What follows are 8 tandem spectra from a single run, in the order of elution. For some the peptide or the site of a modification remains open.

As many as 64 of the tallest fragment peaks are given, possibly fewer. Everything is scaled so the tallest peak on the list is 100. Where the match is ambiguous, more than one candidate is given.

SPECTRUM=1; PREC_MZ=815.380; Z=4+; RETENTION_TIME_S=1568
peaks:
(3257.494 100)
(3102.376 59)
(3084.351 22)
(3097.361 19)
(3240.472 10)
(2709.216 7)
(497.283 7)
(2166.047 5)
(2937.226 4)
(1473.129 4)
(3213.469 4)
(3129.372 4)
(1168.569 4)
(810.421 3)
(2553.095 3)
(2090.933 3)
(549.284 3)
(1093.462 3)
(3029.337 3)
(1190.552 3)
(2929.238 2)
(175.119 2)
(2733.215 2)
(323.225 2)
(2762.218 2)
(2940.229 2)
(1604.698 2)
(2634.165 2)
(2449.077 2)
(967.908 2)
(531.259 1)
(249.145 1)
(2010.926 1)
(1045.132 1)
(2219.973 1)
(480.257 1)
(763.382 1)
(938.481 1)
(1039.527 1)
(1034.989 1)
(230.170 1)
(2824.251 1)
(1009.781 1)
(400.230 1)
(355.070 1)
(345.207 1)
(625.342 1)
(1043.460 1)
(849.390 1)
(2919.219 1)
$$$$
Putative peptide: [TMTpro]-EDGNEEDK[TMTpro]ENQGDETQGQQPPQR plus a sodium ion in place of a proton (+21.982 Da), site not determined
Assignment confidence: high, 90%
Precursor neutral mass: 3257.491 Da
Peak labels: {"175.119": "y1", "400.230": "y3", "497.283": "y4", "249.145": "y4(2+)", "625.342": "y5", "810.421": "y7", "938.481": "y8", "1039.527": "y9", "1168.569": "y10", "1604.698": "y14", "2166.047": "y16", "549.284": "b2", "849.390": "b5", "1093.462": "b7", "763.382": "b8(2+)", "2090.933": "b13", "2219.973": "b14", "2449.077": "b16", "2634.165": "b18", "2762.218": "b19", "480.257": "y4-NH3"}

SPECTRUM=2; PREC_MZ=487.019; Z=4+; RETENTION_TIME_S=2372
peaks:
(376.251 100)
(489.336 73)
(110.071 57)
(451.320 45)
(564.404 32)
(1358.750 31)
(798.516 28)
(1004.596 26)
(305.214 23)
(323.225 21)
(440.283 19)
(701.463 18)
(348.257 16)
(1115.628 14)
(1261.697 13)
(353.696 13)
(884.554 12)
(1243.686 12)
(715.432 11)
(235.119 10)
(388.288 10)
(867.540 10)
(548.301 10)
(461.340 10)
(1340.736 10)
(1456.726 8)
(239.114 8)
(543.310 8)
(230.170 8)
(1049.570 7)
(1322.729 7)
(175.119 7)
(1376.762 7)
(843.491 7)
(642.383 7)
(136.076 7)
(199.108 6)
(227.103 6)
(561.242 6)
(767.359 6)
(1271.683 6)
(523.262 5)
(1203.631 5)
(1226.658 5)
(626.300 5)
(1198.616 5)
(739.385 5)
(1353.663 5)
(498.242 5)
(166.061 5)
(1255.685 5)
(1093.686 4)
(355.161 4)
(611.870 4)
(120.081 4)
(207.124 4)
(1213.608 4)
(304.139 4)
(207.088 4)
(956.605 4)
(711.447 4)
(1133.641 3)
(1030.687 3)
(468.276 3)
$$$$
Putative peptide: [TMTpro]-AIPEQHS[Phospho]PHLK[TMTpro]
Assignment confidence: very high, 98%
Explained intensity: 66%
Precursor neutral mass: 1944.047 Da
Peak labels: {"451.320": "y1", "564.404": "y2", "701.463": "y3", "798.516": "y4", "1456.726": "y9", "376.251": "b1", "489.336": "b2", "715.432": "b4", "843.491": "b5", "867.540": "y5-H3PO4", "1004.596": "y6-H3PO4", "1213.608": "y7-NH3", "1261.697": "y8-H3PO4", "1358.750": "y9-H3PO4", "1049.570": "b7-H3PO4", "348.257": "a1", "461.340": "a2", "199.108": "int(PE-CO)", "207.124": "int(PH-CO)", "227.103": "int(PE)", "235.119": "int(PH)", "355.161": "int(PEQ)", "110.071": "immonium H", "305.214": "whole tag"}

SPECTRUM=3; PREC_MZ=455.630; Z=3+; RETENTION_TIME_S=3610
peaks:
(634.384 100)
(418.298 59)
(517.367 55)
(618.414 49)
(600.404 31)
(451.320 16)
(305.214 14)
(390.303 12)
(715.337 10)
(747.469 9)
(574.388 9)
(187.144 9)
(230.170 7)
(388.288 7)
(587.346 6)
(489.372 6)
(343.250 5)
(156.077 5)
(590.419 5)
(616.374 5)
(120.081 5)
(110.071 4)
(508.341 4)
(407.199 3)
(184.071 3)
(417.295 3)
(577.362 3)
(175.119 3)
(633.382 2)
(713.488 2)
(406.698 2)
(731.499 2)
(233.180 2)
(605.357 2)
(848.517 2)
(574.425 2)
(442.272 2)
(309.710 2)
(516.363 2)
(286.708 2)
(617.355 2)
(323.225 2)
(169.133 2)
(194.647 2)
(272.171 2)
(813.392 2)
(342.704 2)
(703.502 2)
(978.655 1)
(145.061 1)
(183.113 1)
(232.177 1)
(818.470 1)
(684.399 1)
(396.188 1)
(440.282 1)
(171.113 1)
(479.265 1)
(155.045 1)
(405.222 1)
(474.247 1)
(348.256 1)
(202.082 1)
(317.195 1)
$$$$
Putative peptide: [TMTpro]-LVTIGS[Dehydrated]GK[TMTpro]
Assignment confidence: high, 90%
Explained intensity: 76%
Precursor neutral mass: 1363.868 Da
Peak labels: {"451.320": "y1", "508.341": "y2", "577.362": "y3", "634.384": "y4", "747.469": "y5", "848.517": "y6", "418.298": "b1", "517.367": "b2", "618.414": "b3", "731.499": "b4", "616.374": "y4-H2O", "617.355": "y4-NH3", "600.404": "b3-H2O", "713.488": "b4-H2O", "390.303": "a1", "489.372": "a2", "590.419": "a3", "703.502": "a4", "171.113": "int(IG)", "184.071": "int(GS[Dehydrated]G)", "305.214": "whole tag"}

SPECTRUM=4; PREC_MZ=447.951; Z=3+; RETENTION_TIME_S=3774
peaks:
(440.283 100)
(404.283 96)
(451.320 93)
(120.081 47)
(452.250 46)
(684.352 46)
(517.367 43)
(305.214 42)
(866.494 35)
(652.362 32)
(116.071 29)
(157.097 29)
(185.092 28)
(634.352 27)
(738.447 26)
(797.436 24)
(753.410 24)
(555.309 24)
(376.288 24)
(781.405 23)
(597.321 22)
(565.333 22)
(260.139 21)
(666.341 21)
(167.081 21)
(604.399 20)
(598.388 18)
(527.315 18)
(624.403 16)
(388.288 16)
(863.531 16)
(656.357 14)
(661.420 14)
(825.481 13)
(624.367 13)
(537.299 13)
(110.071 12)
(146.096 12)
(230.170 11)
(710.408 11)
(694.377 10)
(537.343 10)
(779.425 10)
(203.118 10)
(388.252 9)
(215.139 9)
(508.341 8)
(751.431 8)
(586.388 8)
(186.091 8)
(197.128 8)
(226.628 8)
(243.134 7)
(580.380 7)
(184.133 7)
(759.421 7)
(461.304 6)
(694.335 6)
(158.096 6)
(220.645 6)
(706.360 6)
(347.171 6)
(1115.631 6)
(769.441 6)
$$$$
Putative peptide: [TMTpro]-VLSGT[Dehydrated]FK[TMTpro]
Assignment confidence: high, 90%
Explained intensity: 34%
Precursor neutral mass: 1340.831 Da
Peak labels: {"451.320": "y1", "598.388": "y2", "738.447": "y4", "825.481": "y5", "404.283": "b1", "517.367": "b2", "604.399": "b3", "661.420": "b4", "580.380": "y2-H2O", "586.388": "b3-H2O", "376.288": "a1", "120.081": "immonium F", "305.214": "whole tag"}

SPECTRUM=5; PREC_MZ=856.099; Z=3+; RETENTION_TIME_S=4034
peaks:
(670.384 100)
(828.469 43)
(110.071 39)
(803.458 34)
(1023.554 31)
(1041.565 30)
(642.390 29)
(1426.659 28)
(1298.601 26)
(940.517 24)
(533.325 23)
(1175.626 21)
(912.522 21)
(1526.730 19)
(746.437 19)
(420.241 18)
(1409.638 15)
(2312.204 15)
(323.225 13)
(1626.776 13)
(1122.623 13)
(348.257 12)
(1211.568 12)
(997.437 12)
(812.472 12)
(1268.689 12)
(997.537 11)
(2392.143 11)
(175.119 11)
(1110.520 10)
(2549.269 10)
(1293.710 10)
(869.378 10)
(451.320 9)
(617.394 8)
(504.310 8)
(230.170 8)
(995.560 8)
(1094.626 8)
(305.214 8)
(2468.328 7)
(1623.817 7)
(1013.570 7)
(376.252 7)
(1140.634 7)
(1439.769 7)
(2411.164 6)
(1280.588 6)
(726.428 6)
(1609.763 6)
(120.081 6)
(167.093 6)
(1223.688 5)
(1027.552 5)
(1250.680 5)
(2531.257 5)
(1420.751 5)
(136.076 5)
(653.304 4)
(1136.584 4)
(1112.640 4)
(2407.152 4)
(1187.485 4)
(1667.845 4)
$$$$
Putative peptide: [TMTpro]-AQLEGHTVQSTLQSEEW[Oxidation]FR
Assignment confidence: moderate, 70%
Precursor neutral mass: 2565.275 Da
Peak labels: {"175.119": "y1", "653.304": "y4", "869.378": "y6", "997.437": "y7", "1110.520": "y8", "1211.568": "y9", "1298.601": "y10", "1426.659": "y11", "1626.776": "y13", "376.252": "b1", "504.310": "b2", "617.394": "b3", "746.437": "b4", "803.458": "b5", "940.517": "b6", "1041.565": "b7", "1140.634": "b8", "1268.689": "b9", "1280.588": "y10-H2O", "1409.638": "y11-NH3", "1609.763": "y13-NH3", "1023.554": "b7-H2O", "1122.623": "b8-H2O", "1250.680": "b9-H2O", "348.257": "a1", "912.522": "a6", "1013.570": "a7", "1112.640": "a8", "110.071": "immonium H", "120.081": "immonium F", "305.214": "whole tag"}

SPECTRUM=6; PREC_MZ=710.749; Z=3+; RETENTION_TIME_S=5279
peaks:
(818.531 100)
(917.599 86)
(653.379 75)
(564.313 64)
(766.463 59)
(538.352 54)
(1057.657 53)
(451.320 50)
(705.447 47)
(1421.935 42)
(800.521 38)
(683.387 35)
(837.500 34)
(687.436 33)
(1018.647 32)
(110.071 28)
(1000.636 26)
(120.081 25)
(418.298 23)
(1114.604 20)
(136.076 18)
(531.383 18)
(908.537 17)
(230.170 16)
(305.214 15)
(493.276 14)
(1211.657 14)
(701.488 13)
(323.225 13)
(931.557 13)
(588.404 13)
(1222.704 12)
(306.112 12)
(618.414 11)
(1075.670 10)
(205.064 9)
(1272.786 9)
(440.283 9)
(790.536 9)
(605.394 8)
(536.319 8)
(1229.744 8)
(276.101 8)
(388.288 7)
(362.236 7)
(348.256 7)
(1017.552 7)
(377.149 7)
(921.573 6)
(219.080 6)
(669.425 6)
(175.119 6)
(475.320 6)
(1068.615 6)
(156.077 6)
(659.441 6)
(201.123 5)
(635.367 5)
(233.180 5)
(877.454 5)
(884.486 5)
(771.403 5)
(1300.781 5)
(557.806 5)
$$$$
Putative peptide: [TMTpro]-IISSLVTGM[Oxidation]AALDSK[TMTpro]
Assignment confidence: very high, 99%
Explained intensity: 65%
Precursor neutral mass: 2129.225 Da
Peak labels: {"451.320": "y1", "538.352": "y2", "653.379": "y3", "766.463": "y4", "837.500": "y5", "908.537": "y6", "418.298": "b1", "531.383": "b2", "618.414": "b3", "705.447": "b4", "818.531": "b5", "917.599": "b6", "1018.647": "b7", "1075.670": "b8", "1222.704": "b9", "635.367": "y3-H2O", "687.436": "b4-H2O", "800.521": "b5-H2O", "1000.636": "b7-H2O", "1057.657": "b8-H2O", "1229.744": "b10-CH4SO", "1300.781": "b11-CH4SO", "790.536": "a5", "201.123": "int(IS)", "205.064": "int(GM[Oxidation])", "219.080": "int(M[Oxidation]A)", "276.101": "int(GM[Oxidation]A)", "306.112": "int(TGM[Oxidation])", "377.149": "int(TGM[Oxidation]A)", "305.214": "whole tag"}

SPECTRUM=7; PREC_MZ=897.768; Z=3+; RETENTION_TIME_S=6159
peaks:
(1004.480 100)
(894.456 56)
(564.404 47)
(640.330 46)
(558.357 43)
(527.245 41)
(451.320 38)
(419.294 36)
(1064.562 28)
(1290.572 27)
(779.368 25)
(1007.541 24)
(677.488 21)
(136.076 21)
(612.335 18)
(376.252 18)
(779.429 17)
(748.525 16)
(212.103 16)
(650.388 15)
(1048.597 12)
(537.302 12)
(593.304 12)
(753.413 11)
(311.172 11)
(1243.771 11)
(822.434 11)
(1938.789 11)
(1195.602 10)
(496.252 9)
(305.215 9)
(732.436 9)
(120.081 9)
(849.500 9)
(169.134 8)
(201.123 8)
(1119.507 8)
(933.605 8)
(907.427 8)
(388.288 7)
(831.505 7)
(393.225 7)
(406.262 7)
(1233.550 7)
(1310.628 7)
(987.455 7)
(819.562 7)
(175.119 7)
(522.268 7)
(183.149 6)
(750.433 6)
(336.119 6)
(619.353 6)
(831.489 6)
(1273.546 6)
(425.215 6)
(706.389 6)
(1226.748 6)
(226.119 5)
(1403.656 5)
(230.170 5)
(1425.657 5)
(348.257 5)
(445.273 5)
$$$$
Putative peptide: [TMTpro]-AC[Trioxidation]LISLGYDIGNDPQGEAEFAR
Assignment confidence: high, 90%
Explained intensity: 44%
Precursor neutral mass: 2690.282 Da
Peak labels: {"175.119": "y1", "393.225": "y3", "522.268": "y4", "593.304": "y5", "779.368": "y7", "907.427": "y8", "1004.480": "y9", "1119.507": "y10", "1233.550": "y11", "1290.572": "y12", "1403.656": "y13", "376.252": "b1", "527.245": "b2", "640.330": "b3", "753.413": "b4", "987.455": "y9-NH3", "1273.546": "y12-NH3", "822.434": "b5-H2O", "348.257": "a1", "612.335": "a3", "201.123": "int(IS)", "226.119": "int(PQ)", "336.119": "int(GYD)", "120.081": "immonium F", "136.076": "immonium Y", "305.215": "whole tag"}

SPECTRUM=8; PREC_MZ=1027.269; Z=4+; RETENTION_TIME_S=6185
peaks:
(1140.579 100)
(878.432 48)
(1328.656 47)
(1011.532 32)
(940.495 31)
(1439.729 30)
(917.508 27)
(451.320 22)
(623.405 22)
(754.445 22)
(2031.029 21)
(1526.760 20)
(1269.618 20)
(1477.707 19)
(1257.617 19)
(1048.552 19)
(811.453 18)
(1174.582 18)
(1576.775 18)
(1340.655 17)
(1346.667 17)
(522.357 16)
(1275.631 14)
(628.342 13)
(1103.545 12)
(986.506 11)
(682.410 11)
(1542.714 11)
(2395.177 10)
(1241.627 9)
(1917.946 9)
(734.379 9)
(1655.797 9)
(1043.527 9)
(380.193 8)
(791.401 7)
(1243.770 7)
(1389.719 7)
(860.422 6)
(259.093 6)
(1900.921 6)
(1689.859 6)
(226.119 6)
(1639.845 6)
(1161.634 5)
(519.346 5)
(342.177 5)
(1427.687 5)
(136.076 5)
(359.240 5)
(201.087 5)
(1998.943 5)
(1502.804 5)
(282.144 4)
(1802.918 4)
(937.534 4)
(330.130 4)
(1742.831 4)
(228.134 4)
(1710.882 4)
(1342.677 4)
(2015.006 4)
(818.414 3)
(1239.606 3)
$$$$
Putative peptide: [TMTpro]-TLYEEAEEASDISQQVANLAISPTTPGPAW[Trp->Kynurenin]PGDALR
Assignment confidence: high, 90%
Explained intensity: 47%
Precursor neutral mass: 4105.047 Da
Peak labels: {"359.240": "y3", "628.342": "y6", "818.414": "y7", "986.506": "y9", "1043.527": "y10", "1241.627": "y12", "1342.677": "y13", "1439.729": "y14", "1526.760": "y15", "1639.845": "y16", "1710.882": "y17", "519.346": "b2", "682.410": "b3", "811.453": "b4", "940.495": "b5", "1011.532": "b6", "1140.579": "b7", "1269.618": "b8", "1340.655": "b9", "1427.687": "b10", "1542.714": "b11", "1655.797": "b12", "1742.831": "b13", "1998.943": "b15", "201.087": "int(EA)", "226.119": "int(GPA)", "228.134": "int(QV)", "259.093": "int(EE)", "330.130": "int(EEA)", "136.076": "immonium Y"}

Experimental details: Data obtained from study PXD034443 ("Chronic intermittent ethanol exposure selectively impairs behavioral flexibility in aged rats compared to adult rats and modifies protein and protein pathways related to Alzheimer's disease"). Sample origin: Rattus norvegicus. Experimental condition: material: hippocampus; time: young adult (8 weeks old at start); tmt mix: ethanol gavage and water gavage rats; fraction: 20. Enzyme: trypsin. Note that the instrument was Q Exactive HF.